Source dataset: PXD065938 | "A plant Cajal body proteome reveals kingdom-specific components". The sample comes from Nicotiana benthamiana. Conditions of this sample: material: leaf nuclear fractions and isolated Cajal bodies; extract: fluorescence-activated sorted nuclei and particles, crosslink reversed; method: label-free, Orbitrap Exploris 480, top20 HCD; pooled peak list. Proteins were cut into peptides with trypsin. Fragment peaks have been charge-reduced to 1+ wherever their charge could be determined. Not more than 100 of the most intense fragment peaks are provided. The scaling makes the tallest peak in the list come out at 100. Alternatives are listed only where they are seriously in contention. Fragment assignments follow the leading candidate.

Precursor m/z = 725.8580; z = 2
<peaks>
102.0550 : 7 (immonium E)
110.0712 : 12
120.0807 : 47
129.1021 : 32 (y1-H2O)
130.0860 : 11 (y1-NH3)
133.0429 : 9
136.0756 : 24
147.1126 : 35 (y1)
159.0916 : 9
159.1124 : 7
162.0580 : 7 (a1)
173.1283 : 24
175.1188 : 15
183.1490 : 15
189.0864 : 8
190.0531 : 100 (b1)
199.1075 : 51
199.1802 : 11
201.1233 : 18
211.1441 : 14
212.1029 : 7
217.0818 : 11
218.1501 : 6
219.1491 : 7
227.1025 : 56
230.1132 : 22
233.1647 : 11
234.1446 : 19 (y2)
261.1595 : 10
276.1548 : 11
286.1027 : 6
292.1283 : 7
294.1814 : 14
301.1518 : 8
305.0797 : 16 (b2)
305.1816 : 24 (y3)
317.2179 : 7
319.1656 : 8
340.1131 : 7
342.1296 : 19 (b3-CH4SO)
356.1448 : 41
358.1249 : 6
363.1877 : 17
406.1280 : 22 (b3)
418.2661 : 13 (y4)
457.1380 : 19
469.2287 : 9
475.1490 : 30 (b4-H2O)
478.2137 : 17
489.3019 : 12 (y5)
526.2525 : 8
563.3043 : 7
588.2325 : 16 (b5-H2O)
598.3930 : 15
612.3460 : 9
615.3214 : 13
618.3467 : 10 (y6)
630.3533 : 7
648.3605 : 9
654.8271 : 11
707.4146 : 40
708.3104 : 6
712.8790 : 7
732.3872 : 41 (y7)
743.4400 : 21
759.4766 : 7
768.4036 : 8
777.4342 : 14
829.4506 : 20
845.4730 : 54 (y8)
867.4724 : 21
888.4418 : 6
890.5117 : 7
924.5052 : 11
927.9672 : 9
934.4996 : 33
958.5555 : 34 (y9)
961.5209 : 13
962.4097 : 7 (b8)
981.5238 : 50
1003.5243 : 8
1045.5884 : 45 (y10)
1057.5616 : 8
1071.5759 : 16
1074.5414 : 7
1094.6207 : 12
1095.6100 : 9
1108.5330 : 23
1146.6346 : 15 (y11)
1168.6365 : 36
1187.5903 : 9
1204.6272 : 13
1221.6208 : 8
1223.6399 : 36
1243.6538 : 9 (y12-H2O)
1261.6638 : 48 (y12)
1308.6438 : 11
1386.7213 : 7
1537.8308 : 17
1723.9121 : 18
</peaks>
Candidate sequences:
#1 (+42.01)-M(+15.99)DTSLLNEALASK	0.99
Mods: acetylation on the N-terminus and oxidation on M1
Elemental formula: C60H103N15O24S
Error: -0.5 ppm
Share of listed intensity explained: 35%